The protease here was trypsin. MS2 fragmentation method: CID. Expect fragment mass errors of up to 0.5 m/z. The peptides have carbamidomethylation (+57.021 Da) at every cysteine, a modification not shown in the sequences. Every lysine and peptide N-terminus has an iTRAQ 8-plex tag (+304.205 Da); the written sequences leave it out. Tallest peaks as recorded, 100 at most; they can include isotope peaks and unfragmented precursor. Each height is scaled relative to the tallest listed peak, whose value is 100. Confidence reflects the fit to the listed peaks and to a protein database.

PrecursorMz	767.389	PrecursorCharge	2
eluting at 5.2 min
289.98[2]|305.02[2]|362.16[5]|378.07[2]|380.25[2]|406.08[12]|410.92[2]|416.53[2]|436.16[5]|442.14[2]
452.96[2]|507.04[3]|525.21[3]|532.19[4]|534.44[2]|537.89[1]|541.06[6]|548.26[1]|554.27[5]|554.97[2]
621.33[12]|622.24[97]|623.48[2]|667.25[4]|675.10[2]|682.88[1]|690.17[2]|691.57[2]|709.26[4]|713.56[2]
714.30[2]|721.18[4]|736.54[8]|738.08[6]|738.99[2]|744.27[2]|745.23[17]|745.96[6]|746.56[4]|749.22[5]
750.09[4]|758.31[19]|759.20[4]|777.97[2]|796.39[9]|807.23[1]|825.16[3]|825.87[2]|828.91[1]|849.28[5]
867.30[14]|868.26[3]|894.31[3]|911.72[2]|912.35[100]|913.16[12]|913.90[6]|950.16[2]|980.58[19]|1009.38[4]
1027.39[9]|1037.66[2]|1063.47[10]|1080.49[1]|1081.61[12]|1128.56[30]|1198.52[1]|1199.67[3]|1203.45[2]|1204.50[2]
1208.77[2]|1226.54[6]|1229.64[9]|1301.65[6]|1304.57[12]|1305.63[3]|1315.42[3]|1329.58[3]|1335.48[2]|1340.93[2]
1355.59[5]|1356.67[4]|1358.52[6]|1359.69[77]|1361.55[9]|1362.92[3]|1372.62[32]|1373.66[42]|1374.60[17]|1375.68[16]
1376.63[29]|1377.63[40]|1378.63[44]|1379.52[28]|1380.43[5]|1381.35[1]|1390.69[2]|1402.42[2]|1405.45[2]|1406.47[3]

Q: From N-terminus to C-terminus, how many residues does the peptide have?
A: The peptide has 11 residues.

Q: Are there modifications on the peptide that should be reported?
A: No reportable modification.

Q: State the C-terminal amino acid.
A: Arginine (R).

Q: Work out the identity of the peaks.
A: 554.27 (y4) | 667.25 (y5 +L) | 912.35 (y8 +SSA) | 1027.39 (y9 +D) | 1128.56 (y10 +T) | 406.08 (b1 +T) | 622.24 (b3 +TD) | 709.26 (b4 +S) | 796.39 (b5 +S) | 867.30 (b6 +A) | 980.58 (b7 +L) | 1081.61 (b8 +T) | 1359.69 (b10 +YD) | 436.16 (y3-17) | 894.31 (y8-18) | 1009.38 (y9-18) | 849.28 (b6-18) | 1063.47 (b8-18) | 1226.54 (b9-18) | 758.31 (precursor-18^2+) | 868.26 (b6 13C) | 913.16 (y8 13C)

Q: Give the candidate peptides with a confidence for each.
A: TTDSSALTYDR (99%)

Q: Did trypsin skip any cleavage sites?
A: Zero missed sites.

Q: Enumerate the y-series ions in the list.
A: y4, y5, y8, y9 and y10.

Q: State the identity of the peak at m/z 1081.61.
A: mz=1081.61; ion=b8; description=the first 8 residues (TTDSSALT), charge 1+

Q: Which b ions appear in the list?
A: b1, b3, b4, b5, b6, b7, b8 and b10.